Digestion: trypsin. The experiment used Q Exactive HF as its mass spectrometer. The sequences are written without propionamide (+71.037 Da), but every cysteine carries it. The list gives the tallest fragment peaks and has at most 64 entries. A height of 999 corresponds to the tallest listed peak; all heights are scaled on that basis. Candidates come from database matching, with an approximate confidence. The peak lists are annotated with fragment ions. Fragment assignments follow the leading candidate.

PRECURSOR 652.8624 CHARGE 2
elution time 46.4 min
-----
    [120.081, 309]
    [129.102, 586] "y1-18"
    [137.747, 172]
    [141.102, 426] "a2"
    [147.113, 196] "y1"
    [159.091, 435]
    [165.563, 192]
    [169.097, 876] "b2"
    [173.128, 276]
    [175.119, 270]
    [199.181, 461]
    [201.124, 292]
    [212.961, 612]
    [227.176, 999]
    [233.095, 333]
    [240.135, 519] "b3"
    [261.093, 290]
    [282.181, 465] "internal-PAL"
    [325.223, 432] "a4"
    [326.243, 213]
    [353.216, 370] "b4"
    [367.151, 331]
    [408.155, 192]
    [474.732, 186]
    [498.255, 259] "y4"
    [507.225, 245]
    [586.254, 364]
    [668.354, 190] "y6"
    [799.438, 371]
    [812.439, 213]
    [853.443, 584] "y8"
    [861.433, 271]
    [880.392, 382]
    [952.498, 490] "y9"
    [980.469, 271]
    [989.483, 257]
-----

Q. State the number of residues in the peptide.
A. It contains 13 residues.

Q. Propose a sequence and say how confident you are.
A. APALVNAAVTYSK [firm, 99%]

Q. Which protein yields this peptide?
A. ATP synthase F(0) complex subunit g, mitochondrial (ATP5MG, Q28852), residues 12 to 24; it is shared, with other genes numbering 1.

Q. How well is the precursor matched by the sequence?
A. With a calculated m/z of 652.8641, the error comes to -2.6 ppm.

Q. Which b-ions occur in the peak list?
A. b2, b3 and b4.